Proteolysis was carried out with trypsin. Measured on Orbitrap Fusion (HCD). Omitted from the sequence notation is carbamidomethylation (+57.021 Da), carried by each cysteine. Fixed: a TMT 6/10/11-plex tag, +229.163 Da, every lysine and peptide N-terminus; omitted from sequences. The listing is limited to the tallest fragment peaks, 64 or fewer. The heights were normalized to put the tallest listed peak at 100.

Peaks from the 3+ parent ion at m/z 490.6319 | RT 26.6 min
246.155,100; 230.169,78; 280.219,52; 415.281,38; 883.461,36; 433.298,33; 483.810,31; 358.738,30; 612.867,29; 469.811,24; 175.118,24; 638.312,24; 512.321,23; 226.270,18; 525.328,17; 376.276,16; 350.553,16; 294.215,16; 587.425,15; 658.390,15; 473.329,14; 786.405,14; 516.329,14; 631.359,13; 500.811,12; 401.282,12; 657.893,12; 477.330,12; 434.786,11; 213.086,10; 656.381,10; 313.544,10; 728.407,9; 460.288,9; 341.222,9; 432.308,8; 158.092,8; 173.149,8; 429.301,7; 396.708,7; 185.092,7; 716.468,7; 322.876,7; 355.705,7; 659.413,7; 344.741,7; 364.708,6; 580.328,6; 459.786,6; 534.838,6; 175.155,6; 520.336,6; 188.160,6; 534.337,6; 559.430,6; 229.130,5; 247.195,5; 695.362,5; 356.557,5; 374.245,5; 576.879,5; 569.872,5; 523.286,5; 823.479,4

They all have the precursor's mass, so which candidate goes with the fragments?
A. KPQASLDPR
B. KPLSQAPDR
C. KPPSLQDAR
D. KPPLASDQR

C

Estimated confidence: 0.98
Labelled peaks:
| m/z | ion |
|---|---|
| 175.118 | y1 |
| 246.155 | y2 |
| 786.405 | y7 |
| 883.461 | y8 |
| 587.425 | b1 |
| 294.215 | b1^2 |
| 434.786 | b4^2 |
| 612.867 | b7^2 |
| 158.092 | y1-NH3 |
| 229.130 | y2-NH3 |
| 559.430 | a1 |
| 523.286 | int. PPSLQ |
| 638.312 | int. PPSLQD |
| 230.169 | intact tag |